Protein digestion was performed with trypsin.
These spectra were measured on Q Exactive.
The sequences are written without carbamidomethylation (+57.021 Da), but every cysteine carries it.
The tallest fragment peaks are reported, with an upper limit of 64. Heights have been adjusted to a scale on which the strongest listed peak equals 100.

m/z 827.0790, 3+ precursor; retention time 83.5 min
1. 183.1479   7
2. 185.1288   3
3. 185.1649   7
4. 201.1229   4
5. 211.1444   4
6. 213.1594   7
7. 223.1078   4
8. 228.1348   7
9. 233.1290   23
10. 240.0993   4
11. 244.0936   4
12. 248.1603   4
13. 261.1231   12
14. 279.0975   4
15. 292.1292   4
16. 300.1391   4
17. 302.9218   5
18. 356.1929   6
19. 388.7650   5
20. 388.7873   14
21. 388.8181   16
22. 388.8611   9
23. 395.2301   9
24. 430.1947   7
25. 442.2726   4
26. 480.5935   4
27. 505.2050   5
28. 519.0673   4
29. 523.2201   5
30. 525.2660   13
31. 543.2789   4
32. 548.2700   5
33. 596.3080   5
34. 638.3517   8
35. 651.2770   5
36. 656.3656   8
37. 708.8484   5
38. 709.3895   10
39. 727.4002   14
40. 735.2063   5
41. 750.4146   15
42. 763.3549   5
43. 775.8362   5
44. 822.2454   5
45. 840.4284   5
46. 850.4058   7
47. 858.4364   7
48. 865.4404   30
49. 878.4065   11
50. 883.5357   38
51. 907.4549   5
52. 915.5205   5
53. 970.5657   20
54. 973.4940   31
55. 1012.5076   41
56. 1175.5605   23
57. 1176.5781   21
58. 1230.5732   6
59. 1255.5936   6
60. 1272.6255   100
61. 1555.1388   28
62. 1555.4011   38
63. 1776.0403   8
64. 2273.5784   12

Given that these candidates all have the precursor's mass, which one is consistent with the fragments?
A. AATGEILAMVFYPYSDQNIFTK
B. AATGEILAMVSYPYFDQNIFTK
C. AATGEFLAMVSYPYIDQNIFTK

B = AATGEILAMVSYPYFDQNIFTK.

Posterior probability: 0.99
Peaks accounted for:
- 248.1603: y2
- 395.2301: y3
- 750.4146: y6
- 865.4404: y7
- 1012.5076: y8
- 1175.5605: y9
- 1272.6255: y10
- 430.1947: b5
- 543.2789: b6
- 656.3656: b7
- 727.4002: b8
- 858.4364: b9
- 1255.5936: y10-NH3
- 525.2660: b6-H2O
- 638.3517: b7-H2O
- 709.3895: b8-H2O
- 840.4284: b9-H2O
- 185.1288: internal-LA
- 228.1348: internal-NI
- 233.1290: internal-YP-CO
- 244.0936: internal-DQ
- 261.1231: internal-YP
- 356.1929: internal-QNI
- 505.2050: internal-FDQN
- 523.2201: internal-PYFD
- 651.2770: internal-PYFDQ